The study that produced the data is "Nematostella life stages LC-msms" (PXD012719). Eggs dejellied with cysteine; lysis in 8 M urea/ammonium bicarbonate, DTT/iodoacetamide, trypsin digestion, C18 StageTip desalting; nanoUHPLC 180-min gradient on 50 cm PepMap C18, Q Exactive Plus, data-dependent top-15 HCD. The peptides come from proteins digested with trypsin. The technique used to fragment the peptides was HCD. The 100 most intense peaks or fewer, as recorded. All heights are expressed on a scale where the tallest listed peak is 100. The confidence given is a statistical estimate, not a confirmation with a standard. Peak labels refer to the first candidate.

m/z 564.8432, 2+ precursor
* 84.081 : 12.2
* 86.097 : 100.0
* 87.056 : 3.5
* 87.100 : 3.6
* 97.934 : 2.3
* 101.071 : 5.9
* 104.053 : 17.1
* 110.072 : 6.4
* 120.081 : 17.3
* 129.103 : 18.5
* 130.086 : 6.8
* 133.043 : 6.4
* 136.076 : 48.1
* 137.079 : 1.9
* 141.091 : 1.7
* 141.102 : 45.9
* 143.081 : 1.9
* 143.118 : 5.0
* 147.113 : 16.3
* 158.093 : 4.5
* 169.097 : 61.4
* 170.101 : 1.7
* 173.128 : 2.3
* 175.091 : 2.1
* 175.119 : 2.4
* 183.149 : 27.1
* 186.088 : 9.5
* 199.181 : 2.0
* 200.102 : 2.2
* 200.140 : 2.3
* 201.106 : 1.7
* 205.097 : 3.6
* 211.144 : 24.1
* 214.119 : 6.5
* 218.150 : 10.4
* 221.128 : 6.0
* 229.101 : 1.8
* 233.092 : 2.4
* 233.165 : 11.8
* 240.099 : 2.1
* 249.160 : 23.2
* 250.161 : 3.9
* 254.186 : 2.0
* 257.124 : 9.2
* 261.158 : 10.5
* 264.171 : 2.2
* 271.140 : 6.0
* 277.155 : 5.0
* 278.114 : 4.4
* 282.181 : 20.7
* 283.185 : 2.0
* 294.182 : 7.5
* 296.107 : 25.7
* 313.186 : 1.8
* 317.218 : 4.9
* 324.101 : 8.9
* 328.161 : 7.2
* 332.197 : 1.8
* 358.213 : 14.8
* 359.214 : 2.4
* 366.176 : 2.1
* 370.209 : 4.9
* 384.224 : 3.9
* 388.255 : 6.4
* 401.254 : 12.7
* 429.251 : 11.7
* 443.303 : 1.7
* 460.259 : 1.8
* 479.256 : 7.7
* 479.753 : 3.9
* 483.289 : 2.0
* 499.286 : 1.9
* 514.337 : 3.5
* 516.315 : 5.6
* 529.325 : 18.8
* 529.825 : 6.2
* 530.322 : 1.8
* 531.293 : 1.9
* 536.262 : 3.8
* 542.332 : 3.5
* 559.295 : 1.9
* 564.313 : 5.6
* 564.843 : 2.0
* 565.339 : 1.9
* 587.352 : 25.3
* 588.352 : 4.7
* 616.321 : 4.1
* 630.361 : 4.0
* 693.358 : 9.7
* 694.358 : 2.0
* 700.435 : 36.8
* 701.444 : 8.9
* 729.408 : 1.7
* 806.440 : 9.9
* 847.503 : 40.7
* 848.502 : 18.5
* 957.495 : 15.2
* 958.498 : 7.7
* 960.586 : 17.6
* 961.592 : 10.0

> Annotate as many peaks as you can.
y1 +K = 147.113, y2 +A = 218.150, y3 +V = 317.218, y4 +A = 388.255, y5 +Q = 516.315, y6 +A = 587.352, y6++ = 294.182, y7 +I = 700.435, y8 +F = 847.503, y9 +L = 960.586, y10++ +P = 529.325, b2 +AP = 169.097, b3 +L = 282.181, b4 +F = 429.251, b5 +I = 542.332, y1-H2O = 129.103, y1-NH3 = 130.086, y2-H2O = 200.140, y5-NH3 = 499.286, b3-H2O = 264.171, a2 = 141.102, a3 = 254.186, a4 = 401.254, a5 = 514.337, p++ = 564.843, int. PL-CO = 183.149, int. AQ = 200.102, int. PL = 211.144, int. LF-CO = 233.165, int. LF = 261.158, int. AQA = 271.140, int. IAQ = 313.186, int. FIA = 332.197, int. PLF = 358.213, int. AQAV = 370.209, int. IAQA = 384.224, int. FIAQ = 460.259, immonium K-NH3 = 84.081, immonium L/I = 86.097, immonium Q = 101.071, immonium F = 120.081, immonium L/I M+1 = 87.100, b2 M+1 = 170.101, b3 M+1 = 283.185, int. PLF M+1 = 359.214, y10++ M+1 = 529.825, y10++ M+2 = 530.322, y6 M+1 = 588.352, y7 M+1 = 701.444, y8 M+1 = 848.502, y9 M+1 = 961.592

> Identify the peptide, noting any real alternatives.
APLFIAQAVAK
Confidence: 0.99
Next best: none close

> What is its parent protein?
L-xylulose reductase (NEMVEDRAFT_v1g23923, A7S0F0), residues 110 to 120.

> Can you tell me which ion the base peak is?
m/z 86.097 is assigned as immonium L/I, that is, the immonium ion of leucine or isoleucine.